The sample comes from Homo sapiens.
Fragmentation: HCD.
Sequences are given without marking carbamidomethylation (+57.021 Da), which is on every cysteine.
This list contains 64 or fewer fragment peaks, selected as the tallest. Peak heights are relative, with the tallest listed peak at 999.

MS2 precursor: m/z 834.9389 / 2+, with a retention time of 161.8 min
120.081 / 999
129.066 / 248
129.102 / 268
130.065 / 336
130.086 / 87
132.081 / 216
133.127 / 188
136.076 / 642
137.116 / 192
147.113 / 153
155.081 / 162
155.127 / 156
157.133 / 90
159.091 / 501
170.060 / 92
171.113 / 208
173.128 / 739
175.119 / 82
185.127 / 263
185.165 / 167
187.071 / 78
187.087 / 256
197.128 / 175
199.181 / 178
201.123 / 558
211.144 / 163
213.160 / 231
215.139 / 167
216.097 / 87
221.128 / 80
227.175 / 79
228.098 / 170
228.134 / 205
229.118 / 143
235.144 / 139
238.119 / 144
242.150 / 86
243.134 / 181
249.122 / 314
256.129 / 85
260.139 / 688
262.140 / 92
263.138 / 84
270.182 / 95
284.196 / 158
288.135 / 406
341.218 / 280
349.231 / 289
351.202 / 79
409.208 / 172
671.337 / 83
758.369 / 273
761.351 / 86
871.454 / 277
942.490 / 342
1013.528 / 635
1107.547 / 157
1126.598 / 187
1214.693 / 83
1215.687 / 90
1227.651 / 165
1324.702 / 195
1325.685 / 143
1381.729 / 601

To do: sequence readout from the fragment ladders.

The precursor, m/z 834.9389 with charge state 2+, has neutral mass 1667.863 Da.

From a start of water plus a proton (19.018), the y ions read from the C-terminal end:
y1 147.113: +128.095 = K
y2 262.140: +115.027 = D
y3 409.208: +147.068 = F
y5 671.337: +262.129 = perhaps V + Y (order unknown)
y6 758.369: +87.032 = S
y7 871.454: +113.085 = L/I
y8 942.490: +71.036 = A
y9 1013.528: +71.038 = A
y10 1126.598: +113.070 = L/I
y11 1227.651: +101.053 = T
y12 1324.702: +97.051 = P
y13 1381.729: +57.027 = G
Final y -> MH+: 287.14 = perhaps M + R, or T + W (order unknown)

Together the steps give <gap 287.14>GPTLAALS<gap 262.129>FDK, with each open stretch written as its mass. L = Leu or Ile.

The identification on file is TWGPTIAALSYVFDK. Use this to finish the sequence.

287.14: TW, 287.127 by calculation
262.129: YV, 262.132 by calculation
Total: 1667.856 Da calculated, 1667.863 Da from the precursor.

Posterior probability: 0.99
Fragment matches: 120.081 = imm(F) | 173.128 = int(LS-CO) | 260.139 = a2 | 136.076 = imm(Y) | 1013.528 = y9 | 1381.729 = y13 | 201.123 = int(LS) | 159.091 = imm(W) | 288.135 = b2 | 942.490 = y8 | 871.454 = y7 | 758.369 = y6 | 129.102 = y1-H2O | 185.127 = int(IA) | 1324.702 = y12 | 1126.598 = y10 | 197.128 = int(TI-H2O) | 409.208 = y3 | 215.139 = int(TI) | 1227.651 = y11 | 155.081 = int(GP) | 147.113 = y1 | 238.119 = int(GPT-H2O) | 235.144 = int(YV-CO) | 262.140 = y2 | 157.133 = int(IA-CO) | 130.086 = y1-NH3 | 256.129 = int(GPT) | 263.138 = int(YV) | 671.337 = y5